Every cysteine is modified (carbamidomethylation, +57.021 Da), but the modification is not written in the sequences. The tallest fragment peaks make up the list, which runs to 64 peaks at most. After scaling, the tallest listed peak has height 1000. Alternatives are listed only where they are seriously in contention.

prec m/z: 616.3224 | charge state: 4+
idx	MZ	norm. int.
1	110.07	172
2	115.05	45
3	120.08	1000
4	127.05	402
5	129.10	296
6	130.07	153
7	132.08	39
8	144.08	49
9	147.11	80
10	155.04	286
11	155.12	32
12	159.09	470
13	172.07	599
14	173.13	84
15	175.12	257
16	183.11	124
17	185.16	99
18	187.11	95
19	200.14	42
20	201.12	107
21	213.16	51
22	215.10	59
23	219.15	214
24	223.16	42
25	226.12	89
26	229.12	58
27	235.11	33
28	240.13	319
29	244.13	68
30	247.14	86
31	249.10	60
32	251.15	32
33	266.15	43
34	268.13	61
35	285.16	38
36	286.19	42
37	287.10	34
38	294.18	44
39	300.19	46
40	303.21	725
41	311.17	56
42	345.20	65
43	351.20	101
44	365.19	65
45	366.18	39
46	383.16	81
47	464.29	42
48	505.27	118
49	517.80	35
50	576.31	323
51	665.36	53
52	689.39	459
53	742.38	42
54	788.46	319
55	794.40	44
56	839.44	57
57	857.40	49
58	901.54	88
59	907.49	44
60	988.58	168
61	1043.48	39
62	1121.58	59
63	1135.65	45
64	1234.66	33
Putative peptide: GNLDVDKLNGDWFSIVLASDKR - secure, 99%
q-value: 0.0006; Protein: RCG31930 (Mup4, A0A8I6A4R9); Position in protein: 27-48; Order taken from the database: G1-N2, D4-K7, L8-W12, S19-D20
Interpreted peaks:
y1	175.12
y2	303.21
y4	505.27
y5	576.31
y6	689.39
y6(2+)	345.20
y7	788.46
y8	901.54
y9	988.58
y10	1135.65
b2	172.07
b3	285.16
b7	742.38
y2-NH3	286.19
b2-NH3	155.04
b3-NH3	268.13
b4-NH3	383.16
a2	144.08
SI-CO internal	173.13
SI-H2O internal	183.11
IV-CO internal	185.16
DV-CO internal	187.11
SI internal	201.12
IV internal	213.16
DV internal	215.10
LD internal	229.12
FS internal	235.11
DK internal	244.13
NGD internal	287.10
SIV internal	300.19
imm. F	120.08
imm. W	159.09

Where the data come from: The sample under study is from Rattus norvegicus. Sample details: method: nanoLC-MS/MS, data-dependent acquisition, label-free. Cleavage enzyme: trypsin.